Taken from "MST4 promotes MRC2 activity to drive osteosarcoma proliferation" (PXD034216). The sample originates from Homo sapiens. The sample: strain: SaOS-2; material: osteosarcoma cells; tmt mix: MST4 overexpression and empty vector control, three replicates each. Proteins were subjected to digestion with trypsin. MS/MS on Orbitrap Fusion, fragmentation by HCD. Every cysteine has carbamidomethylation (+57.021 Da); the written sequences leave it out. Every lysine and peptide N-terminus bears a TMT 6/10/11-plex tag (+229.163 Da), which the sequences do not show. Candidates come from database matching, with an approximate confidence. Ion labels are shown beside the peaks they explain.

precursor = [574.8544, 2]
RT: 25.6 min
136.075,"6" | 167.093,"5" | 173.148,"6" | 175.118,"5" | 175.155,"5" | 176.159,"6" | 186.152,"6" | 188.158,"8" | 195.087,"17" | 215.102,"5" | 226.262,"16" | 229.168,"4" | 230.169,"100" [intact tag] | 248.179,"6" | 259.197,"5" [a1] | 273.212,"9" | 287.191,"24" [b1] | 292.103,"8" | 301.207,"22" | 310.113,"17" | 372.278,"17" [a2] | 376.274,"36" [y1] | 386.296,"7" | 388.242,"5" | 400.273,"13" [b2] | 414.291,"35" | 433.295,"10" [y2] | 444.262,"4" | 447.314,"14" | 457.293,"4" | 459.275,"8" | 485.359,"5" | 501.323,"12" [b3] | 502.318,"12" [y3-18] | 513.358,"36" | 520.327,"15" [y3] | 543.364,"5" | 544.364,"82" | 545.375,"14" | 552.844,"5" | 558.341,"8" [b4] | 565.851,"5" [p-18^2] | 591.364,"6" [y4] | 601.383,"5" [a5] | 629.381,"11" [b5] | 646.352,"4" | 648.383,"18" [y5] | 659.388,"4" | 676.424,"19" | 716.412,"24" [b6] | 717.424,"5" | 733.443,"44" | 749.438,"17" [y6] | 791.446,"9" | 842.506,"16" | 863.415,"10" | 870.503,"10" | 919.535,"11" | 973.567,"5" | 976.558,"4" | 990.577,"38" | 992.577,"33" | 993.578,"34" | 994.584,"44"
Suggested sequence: GLTGASGK
Chance of being right: 99%
Close rivals: n/a
Modified residues: only the fixed ones; Organism: Homo sapiens; Stretches of unproven order: none